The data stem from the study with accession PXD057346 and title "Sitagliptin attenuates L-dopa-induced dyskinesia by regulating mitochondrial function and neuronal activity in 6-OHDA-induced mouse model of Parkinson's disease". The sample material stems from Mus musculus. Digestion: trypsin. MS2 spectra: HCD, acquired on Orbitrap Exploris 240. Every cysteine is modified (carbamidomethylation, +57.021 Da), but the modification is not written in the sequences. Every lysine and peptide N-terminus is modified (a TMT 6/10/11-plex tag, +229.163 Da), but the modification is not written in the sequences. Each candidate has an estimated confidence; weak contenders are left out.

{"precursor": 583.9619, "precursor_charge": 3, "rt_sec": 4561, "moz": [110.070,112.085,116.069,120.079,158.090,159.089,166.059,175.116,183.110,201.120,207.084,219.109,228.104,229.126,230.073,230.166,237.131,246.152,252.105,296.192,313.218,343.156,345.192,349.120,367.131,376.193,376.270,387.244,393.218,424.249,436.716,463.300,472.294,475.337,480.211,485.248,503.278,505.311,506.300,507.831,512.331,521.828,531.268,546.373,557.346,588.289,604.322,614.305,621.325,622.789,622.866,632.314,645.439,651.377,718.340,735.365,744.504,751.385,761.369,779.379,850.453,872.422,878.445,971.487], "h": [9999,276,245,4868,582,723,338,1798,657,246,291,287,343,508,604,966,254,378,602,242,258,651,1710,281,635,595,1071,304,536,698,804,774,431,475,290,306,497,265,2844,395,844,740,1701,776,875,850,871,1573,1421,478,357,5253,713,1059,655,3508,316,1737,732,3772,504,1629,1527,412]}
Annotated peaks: 175.12 y1, 246.15 y2, 393.22 y3, 506.30 y4, 621.33 y5, 735.37 y6, 872.42 y7, 436.72 y7++, 971.49 y8, 345.19 b1, 531.27 b2, 632.31 b3, 779.38 b4, 878.45 b5, 622.79 b8++, 158.09 y1-NH3, 229.13 y2-NH3, 376.19 y3-NH3, 718.34 y6-NH3, 614.31 b3-H2O, 761.37 b4-H2O, 503.28 a2, 604.32 a3, 751.39 a4, 850.45 a5, 219.11 FA internal, 230.07 ND internal, 237.13 VH internal, 252.11 HN internal, 343.16 NDI internal, 367.13 HND internal, 480.21 HNDI internal, 110.07 imm(H), 112.09 imm(R-NH3), 120.08 imm(F), 159.09 imm(W), 230.17 tag ion
Potential peptides:
1) DWTFVHNDIFAR, probability 0.99
Mods: only the fixed ones
Elemental formula: C79[13C]4H117N20[15N]O21
Calculated monoisotopic mass: 1748.8837 Da
Backbone bonds with an ion: 11 of 11
Protein match: Ribosome biogenesis protein SLX9 homolog (Slx9, P58468)
Residues: 47-58
Taxon: Mus musculus